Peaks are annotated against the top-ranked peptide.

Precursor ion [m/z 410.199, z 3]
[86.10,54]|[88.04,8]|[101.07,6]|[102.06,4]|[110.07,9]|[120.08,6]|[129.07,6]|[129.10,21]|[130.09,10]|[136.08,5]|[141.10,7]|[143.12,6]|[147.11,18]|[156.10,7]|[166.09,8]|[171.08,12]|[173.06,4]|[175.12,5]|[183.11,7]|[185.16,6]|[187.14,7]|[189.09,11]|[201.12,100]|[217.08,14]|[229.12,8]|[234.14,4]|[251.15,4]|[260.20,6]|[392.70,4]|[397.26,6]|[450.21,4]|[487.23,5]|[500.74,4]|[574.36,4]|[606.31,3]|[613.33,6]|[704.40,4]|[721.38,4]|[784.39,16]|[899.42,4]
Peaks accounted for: 147.11 y1 | 260.20 y2 | 397.26 y3 | 613.33 y5 | 784.39 y7 | 392.70 y7++ | 899.42 y8 | 450.21 y8++ | 500.74 y9++ | 229.12 b2 | 129.10 y1-H2O | 130.09 y1-NH3 | 88.04 a1 | 201.12 a2 | 173.06 int DG | 189.09 int TD-CO | 217.08 int TD | 251.15 int HL | 86.10 immonium L/I | 102.06 immonium E | 110.07 immonium H
Best match: DITDGNSEHLK (99%)
Molecular formula: C50H81N15O21; Cleavages seen: 7 of 10; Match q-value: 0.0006; Source protein: Vesicular integral-membrane protein VIP36 (LMAN2, Q12907); Precursor neutral mass: 1227.575 Da; Peptide ends: one end was not made by the enzyme; Residues whose order the peaks leave open: D1-I2, G5-N6, S7-E8

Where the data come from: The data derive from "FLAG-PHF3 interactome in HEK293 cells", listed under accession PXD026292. The specimen is from Homo sapiens. The sample: strain: HEK293T; material: cells (anti-FLAG immunoprecipitate); time: 48 h after transfection. The digest was prepared with trypsin. Which instrument and fragmentation? Q Exactive and HCD.